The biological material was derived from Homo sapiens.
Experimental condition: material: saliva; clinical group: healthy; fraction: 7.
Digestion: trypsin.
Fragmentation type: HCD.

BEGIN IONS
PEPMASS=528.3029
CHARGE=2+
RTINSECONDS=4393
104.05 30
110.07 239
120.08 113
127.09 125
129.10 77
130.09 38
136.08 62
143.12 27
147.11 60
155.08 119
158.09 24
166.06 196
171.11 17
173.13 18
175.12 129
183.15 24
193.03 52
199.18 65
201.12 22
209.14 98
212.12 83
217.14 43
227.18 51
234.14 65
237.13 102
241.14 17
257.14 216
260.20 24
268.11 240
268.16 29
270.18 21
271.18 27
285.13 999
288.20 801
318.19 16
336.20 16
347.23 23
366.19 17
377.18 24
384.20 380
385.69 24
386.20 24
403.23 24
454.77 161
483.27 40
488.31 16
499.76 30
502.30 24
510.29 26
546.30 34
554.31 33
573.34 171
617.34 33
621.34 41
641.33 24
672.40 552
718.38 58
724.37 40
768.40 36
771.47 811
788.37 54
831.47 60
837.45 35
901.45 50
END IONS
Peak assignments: immonium H at 110.07, immonium F at 120.08, internal-VA-CO at 143.12, y1-NH3 at 158.09, internal-VA at 171.11, y1 at 175.12, internal-HV-CO at 209.14, internal-HV at 237.13, a2 at 257.14, internal-VVA at 270.18, y2-NH3 at 271.18, b2 at 285.13, y2 at 288.20, internal-HVV at 336.20, b3-H2O at 366.19, b3 at 384.20, y3-NH3 at 386.20, y3 at 403.23, y8++ at 454.77, b4 at 483.27, y4 at 502.30, b5 at 554.31, y5 at 573.34, y6 at 672.40, b7 at 768.40, y7 at 771.47
Interpretation: FHVVAVDLR
Estimated probability: 99%
Also possible: none found
Modifications: none | Monoisotopic mass: 1054.5924 Da | Precursor error: -1.1 ppm | Matched intensity: 72% | Backbone bonds with an ion: 8 of 8 | Protein: Epoxide hydrolase 3 (EPHX3, Q9H6B9) | Position in protein: 124-132 | Precursor neutral mass: 1054.591 Da